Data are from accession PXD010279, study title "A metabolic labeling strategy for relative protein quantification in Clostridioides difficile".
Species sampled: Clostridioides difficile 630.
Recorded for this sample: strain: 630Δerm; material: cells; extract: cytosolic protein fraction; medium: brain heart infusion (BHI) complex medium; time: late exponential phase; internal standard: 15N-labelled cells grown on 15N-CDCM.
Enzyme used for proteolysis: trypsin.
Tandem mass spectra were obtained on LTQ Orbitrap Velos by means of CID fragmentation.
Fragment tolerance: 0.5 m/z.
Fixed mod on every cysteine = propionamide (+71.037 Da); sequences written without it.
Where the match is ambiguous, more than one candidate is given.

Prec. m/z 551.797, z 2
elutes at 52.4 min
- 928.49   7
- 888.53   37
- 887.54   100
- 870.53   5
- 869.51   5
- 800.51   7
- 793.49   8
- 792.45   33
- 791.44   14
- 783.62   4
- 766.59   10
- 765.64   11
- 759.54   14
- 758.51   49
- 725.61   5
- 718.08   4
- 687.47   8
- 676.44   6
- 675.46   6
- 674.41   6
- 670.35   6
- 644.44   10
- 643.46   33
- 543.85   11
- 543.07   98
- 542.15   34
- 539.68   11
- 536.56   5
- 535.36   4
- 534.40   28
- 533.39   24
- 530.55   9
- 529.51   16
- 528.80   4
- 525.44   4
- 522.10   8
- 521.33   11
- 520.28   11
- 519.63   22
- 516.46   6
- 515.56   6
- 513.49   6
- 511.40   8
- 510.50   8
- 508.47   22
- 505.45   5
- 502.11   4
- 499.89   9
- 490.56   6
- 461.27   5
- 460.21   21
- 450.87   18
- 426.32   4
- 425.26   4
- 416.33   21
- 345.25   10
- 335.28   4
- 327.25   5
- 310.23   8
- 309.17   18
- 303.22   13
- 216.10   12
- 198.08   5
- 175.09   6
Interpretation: SKEDNLIQR
Probability correct: 99%
Close rivals: n/a
Modified residues: none; Theoretical neutral mass: 1101.5778 Da; Share of listed intensity explained: 56%; Bond coverage: 8 of 8; Residues the ladder does not order: none
Annotation: y_7 887.54, precursor-H2O^2 543.07, y_6 758.51, y_7 M+1 888.53, y_5 643.46, y_8^2 508.47, b_4 460.21, y_3 416.33, y_4 529.51, y_6 M+1 759.54, y_2 303.22, b_2 216.10, y_5 M+1 644.44, b_3 345.25, y_4-H2O 511.40, b_6 687.47, b_8 928.49, b_7 800.51, b_6-NH3 670.35, y_1 175.09, y_7-NH3 870.53, b_3-H2O 327.25, b_4 M+1 461.27, y_7-H2O 869.51